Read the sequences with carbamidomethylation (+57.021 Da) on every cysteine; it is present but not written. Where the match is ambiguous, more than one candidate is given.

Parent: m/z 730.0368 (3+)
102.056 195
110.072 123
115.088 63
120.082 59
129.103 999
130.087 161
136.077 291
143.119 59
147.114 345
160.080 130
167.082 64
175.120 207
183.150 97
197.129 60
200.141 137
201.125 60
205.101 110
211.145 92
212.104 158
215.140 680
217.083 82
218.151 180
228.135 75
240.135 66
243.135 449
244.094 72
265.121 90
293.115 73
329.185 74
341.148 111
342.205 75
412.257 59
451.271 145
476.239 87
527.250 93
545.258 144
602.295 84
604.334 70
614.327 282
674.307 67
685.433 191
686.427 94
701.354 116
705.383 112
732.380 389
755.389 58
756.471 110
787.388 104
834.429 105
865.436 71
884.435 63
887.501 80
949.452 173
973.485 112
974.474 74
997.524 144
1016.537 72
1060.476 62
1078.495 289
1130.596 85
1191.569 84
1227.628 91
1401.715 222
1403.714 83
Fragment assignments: imm(E) = 102.056, y1-H2O = 129.103, y1-NH3 = 130.087, y1 = 147.114, y2-H2O = 200.141, y2-NH3 = 201.125, a2 = 215.140, y2 = 218.151, b2 = 243.135, y3-H2O = 329.185, y4 = 476.239, y5 = 604.334, y12^2 = 701.354, y6 = 705.383, b7 = 787.388, y7 = 834.429, b8 = 884.435, y8 = 949.452, y17^2 = 973.485, b9 = 997.524, y9-H2O = 1060.476, y9 = 1078.495, y10 = 1191.569, y12 = 1401.715
ID: LETDAKEPLIEDETKEEAK, 99%
Chemical formula: C93H154N22O38
Calculated mass: 2187.0794 Da
Matched intensity: 53%
Cleavages seen: 12 of 18
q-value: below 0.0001
Measured neutral mass: 2187.089 Da
Order not shown by the fragments: L1-E2, T3-E7

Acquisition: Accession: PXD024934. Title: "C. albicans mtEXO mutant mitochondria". Taxon: Candida albicans. Experimental condition: material: isolated mitochondria; extract: FASP trypsin digest. The protease used was trypsin. Tandem mass spectra were obtained on LTQ Orbitrap Elite by means of HCD fragmentation.